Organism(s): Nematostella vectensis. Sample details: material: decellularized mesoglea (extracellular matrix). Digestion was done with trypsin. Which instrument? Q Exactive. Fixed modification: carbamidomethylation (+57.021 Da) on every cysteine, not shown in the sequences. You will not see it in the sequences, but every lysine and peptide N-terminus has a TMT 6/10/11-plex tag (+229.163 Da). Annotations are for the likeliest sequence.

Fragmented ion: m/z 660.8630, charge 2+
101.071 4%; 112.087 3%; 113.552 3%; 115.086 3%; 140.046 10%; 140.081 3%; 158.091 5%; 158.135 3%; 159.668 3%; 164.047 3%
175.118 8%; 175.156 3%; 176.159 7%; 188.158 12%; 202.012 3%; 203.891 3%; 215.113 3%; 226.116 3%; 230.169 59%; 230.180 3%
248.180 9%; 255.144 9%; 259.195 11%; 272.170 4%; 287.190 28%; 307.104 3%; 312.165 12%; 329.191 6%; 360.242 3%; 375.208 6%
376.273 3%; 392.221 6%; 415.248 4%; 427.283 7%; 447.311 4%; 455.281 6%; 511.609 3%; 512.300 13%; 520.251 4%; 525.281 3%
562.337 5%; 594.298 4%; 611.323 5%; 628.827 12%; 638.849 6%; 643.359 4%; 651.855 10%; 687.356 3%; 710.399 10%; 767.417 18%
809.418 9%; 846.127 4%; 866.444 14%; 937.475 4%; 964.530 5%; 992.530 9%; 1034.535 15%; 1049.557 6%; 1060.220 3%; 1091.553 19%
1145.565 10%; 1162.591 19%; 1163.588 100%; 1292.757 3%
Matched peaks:
- 175.118: y1
- 272.170: y2
- 329.191: y3
- 611.323: y6
- 809.418: y8
- 866.444: y9
- 937.475: y10
- 1034.535: y11
- 287.190: b1
- 455.281: b3
- 512.300: b4
- 710.399: b6
- 767.417: b7
- 992.530: b9
- 1049.557: b10
- 158.091: y1-NH3
- 255.144: y2-NH3
- 312.165: y3-NH3
- 594.298: y6-NH3
- 259.195: a1
- 427.283: a3
- 964.530: a9
- 651.855: parent-H2O 2+
- 226.116: internal-PAG
- 101.071: imm Q
- 112.087: imm R-NH3
- 230.169: whole tag
Best hit: GPAGPTGPQGPR
Match probability: 0.99
Alternative assignments: none found
Molecular formula: C54[13C]4H94N17[15N]O17
Calculated monoisotopic mass: 1319.7149 Da
Matched intensity: 49%
Bond coverage: 9 of 11
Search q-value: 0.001
From protein: Uncharacterized protein (NEMVEDRAFT_v1g205488, A7S1U6)